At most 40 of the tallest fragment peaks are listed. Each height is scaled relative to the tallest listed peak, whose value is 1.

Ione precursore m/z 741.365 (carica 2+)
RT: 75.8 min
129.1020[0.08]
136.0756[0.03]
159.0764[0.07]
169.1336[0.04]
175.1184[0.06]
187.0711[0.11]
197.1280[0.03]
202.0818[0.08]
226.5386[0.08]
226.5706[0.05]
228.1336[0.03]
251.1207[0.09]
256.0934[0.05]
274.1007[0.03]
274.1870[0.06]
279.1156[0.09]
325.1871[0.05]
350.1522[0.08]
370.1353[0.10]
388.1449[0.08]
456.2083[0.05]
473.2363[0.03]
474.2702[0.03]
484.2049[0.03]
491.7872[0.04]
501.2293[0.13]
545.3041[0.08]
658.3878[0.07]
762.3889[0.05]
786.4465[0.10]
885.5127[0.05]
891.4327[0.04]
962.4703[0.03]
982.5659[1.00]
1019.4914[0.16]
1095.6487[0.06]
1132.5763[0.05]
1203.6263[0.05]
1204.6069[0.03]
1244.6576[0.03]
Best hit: MFALGAEGIQMGTR [0.99]
Molecular formula: C63H104N18O19S2
Monoisotopic mass: 1480.7167 Da
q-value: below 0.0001
Observed mass: 1480.715 Da
Peptide ends: one end was not made by the enzyme
Residues the ladder does not order: M1-F2, G8-T13
Peak identities:
1019.4914 y10
279.1156 b2
251.1207 a2
350.1522 b3
175.1184 y1
762.3889 y7
1132.5763 y11
891.4327 y8
962.4703 y9

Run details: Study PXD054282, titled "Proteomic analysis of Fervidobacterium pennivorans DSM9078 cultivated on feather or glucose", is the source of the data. Species of origin: Fervidobacterium pennivorans DSM 9078. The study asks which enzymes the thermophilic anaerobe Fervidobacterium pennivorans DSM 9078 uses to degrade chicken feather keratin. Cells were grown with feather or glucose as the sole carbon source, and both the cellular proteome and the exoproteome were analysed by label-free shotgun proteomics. Experimental condition: strain: DSM 9078; genome: CP003260. The protease used was trypsin. The spectra were recorded on Orbitrap Exploris 480.